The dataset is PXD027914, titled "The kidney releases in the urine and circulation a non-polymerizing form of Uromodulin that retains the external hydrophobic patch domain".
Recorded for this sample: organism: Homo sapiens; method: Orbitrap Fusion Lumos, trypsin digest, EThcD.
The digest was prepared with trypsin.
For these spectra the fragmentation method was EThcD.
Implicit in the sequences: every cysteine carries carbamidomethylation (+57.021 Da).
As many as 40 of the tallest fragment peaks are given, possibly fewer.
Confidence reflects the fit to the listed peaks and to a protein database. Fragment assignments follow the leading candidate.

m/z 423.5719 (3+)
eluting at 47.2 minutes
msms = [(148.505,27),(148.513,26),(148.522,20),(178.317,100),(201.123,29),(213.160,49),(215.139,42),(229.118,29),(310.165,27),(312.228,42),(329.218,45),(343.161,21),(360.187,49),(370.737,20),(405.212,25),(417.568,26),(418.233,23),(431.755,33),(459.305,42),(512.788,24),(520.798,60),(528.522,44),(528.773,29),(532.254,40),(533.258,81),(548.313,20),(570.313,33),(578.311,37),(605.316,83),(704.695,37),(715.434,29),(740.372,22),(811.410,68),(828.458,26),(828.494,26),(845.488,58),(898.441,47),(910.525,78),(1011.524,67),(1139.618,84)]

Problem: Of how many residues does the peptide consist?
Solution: It contains 11 residues.

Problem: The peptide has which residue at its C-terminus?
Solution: K = lysine.

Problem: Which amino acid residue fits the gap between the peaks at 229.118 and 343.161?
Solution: They sit 114.043 apart, and that matches asparagine (N) (residue mass 114.043).

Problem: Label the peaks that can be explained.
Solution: 370.74 y7^2+; 520.80 y9^2+; 578.31 y10^2+; 459.31 z4; 910.53 z8; 512.79 z9^2+; 229.12 b2; 343.16 b3; 360.19 c3; 740.37 c6; 811.41 c7; 898.44 c8; 1011.52 c9; 1139.62 c10; 570.31 c10^2+; 201.12 a2; 417.57 precursor-H2O^3+; 329.22 int(SLK)

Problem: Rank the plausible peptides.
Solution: LDNWPPASLKK, 0.99

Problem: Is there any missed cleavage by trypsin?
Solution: Number missed: 1, directly after K10.

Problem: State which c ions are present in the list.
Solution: c3, c6, c7, c8, c9 and c10.

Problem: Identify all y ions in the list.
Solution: y7, y9 and y10.